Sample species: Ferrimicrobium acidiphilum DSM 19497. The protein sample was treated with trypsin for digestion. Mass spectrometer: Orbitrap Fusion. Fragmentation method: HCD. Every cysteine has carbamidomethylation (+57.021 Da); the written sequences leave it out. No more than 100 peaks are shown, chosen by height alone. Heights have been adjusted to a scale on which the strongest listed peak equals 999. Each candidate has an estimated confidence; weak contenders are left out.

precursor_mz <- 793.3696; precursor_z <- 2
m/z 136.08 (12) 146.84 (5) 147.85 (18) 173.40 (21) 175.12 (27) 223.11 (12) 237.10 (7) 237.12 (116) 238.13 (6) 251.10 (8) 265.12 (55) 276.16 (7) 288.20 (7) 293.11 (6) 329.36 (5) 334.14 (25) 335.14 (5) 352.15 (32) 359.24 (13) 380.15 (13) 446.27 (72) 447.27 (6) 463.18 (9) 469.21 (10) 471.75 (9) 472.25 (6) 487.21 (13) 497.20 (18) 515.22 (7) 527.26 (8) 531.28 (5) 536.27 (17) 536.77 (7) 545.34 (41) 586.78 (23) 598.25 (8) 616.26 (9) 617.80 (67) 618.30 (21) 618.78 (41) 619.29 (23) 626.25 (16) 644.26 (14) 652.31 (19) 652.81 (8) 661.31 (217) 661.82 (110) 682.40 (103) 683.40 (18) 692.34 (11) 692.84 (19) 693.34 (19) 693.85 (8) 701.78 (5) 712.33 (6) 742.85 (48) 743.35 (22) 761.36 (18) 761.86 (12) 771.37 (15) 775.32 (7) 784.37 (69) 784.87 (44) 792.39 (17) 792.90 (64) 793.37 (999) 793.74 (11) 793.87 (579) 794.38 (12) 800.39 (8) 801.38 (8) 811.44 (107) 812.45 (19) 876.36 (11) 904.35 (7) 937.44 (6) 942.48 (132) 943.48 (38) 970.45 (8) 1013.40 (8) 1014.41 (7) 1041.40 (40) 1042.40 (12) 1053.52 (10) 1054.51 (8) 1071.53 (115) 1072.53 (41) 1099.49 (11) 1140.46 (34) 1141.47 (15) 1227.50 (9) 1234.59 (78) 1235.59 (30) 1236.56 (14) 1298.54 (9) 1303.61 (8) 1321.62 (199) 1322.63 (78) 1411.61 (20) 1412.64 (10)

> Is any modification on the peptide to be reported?
Modifications to report: none.

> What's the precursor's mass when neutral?
The calculation (m/z − 1.00728) × 2 returns 1584.725 Da.

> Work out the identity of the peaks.
precursor^2 = 793.37 | precursor^2 M+1 = 793.87 | y11^2 = 661.31 | y11 = 1321.62 | y8 = 942.48 | a2 = 237.12 | y9 = 1071.53 | y11^2 M+1 = 661.82 | y7 = 811.44 | y6 = 682.40 | y10 = 1234.59 | y11 M+1 = 1322.63 | y4 = 446.27 | precursor-H2O^2 = 784.37 | y10^2 = 617.80 | b2 = 265.12 | y12^2 = 742.85 | precursor-H2O^2 M+1 = 784.87 | y5 = 545.34 | y9 M+1 = 1072.53 | b8 = 1041.40 | y8 M+1 = 943.48 | b9 = 1140.46 | b3 = 352.15 | y10 M+1 = 1235.59 | y1 = 175.12 | b3-H2O = 334.14 | y12^2 M+1 = 743.35 | y10^2 M+1 = 618.30 | b12 = 1411.61 | y7 M+1 = 812.45 | y11-H2O^2 = 652.31 | b4-H2O = 497.20 | y6 M+1 = 683.40 | y9^2 = 536.27 | b5-H2O = 626.25 | b9 M+1 = 1141.47 | b5 = 644.26 | y3 = 359.24 | internal SYE = 380.15 | internal YS-CO = 223.11 | precursor^2 M+2 = 794.38 | b8 M+1 = 1042.40 | immonium Y = 136.08 | y9-H2O = 1053.52 | y8^2 = 471.75 | b11 = 1298.54 | b10 = 1227.50 | internal YS = 251.10 | y11-H2O = 1303.61 | y11-H2O^2 M+1 = 652.81 | a8 = 1013.40 | y9-H2O^2 = 527.26 | a8 M+1 = 1014.41 | b7 = 904.35 | y2 = 288.20 | y9^2 M+1 = 536.77 | internal YE = 293.11 | a2 M+1 = 238.13 | y4 M+1 = 447.27 | y8^2 M+1 = 472.25 | b3-H2O M+1 = 335.14

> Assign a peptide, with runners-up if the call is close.
TYSYEMEHVSAIR (prob. 0.99)

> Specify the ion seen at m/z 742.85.
m/z 742.85 = y12^2; the last 12 residues (YSYEMEHVSAIR), charge 2+.

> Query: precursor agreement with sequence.
We calculate m/z 793.3694, so the error is +0.3 ppm.

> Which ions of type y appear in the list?
y1, y2, y3, y4, y5, y6, y7, y8, y9, y10, y11 and y12.